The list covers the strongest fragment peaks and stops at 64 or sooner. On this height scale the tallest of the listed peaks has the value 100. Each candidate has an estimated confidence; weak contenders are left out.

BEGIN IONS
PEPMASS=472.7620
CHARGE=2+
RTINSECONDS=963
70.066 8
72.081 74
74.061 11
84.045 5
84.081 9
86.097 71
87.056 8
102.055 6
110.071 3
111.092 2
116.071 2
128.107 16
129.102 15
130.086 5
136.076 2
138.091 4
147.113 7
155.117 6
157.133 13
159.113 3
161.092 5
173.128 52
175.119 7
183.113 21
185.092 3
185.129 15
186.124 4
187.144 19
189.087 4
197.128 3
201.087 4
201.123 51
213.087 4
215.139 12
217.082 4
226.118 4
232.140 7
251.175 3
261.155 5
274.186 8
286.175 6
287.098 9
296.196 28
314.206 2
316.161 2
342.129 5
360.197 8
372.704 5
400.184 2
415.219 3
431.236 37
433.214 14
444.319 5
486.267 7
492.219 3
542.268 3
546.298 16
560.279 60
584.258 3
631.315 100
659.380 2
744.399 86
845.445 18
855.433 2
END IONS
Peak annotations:
175.119  y1 +R
232.140  y2 +G
360.197  y3 +Q
431.236  y4 +A
560.279  y5 +E
631.315  y6 +A
316.161  y6++
744.399  y7 +L
372.704  y7++
845.445  y8 +T
201.123  b2 +VT
314.206  b3 +L
542.268  y5-H2O
183.113  b2-H2O
296.196  b3-H2O
173.128  a2
157.133  int LA-CO
185.129  int LA
187.144  int TL-CO
197.128  int TL-H2O
201.087  int AE
215.139  int TL
286.175  int TLA
400.184  int AEAQ
415.219  int TLAE
72.081  immonium V
74.061  immonium T
84.045  immonium E-H2O
86.097  immonium L/I
102.055  immonium E
Candidate: VTLAEAQGR 99%
Mods: none; Molecular formula: C39H69N13O14; Monoisotopic mass: 943.5087 Da; Precursor error: +0.8 ppm; Bonds covered: 8 of 8; Neutral mass: 943.509 Da

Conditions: Organism(s): Nezara viridula. Conditions of this sample: material: salivary glands; sex and stage: mature female; extract: soluble protein extract, trypsin digest. Peptides were generated by digestion with trypsin. Data were collected on Q Exactive Plus.